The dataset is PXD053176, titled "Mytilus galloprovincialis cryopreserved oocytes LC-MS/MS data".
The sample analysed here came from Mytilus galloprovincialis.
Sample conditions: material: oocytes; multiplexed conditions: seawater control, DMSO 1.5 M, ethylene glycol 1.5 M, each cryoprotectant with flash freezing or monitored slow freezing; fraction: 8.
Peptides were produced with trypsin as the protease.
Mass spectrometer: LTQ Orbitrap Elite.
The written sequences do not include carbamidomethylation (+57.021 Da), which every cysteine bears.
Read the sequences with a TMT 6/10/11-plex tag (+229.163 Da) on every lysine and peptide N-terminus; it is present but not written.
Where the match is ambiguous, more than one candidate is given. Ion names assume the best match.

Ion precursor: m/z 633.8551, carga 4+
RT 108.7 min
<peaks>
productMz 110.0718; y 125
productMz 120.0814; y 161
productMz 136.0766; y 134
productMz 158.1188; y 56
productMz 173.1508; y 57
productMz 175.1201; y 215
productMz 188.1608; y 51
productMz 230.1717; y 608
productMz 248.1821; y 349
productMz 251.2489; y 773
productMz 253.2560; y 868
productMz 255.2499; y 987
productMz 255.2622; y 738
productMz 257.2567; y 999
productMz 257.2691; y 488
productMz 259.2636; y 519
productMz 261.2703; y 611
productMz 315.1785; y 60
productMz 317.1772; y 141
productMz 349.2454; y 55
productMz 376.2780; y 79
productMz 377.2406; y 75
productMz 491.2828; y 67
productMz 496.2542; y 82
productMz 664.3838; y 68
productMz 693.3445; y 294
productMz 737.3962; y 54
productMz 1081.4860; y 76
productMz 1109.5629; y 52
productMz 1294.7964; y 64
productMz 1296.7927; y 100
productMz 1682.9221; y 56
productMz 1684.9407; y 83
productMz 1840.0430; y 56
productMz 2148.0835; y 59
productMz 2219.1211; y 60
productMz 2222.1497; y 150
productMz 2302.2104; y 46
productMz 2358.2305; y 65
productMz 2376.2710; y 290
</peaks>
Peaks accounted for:
* 230.1717 = intact tag
* 693.3445 = b4+
* 175.1201 = y1+
* 120.0814 = immonium F
* 136.0766 = immonium Y
* 496.2542 = y4+
* 1081.4860 = b7+
* 377.2406 = b1+
* 491.2828 = b2+
* 1840.0430 = y11+
* 349.2454 = a1+
* 737.3962 = y6+
Proposed sequence: FNSDWSDKKQIASYR
Match probability: 90%
Alternative assignments: none
Formula: C106[13C]12H181N26[15N]3O32 | Theoretical neutral mass: 2531.3741 Da | Precursor error: +6.8 ppm | Residues whose order the peaks leave open: S3-D4, W5-D7, Q10-I11, A12-Y14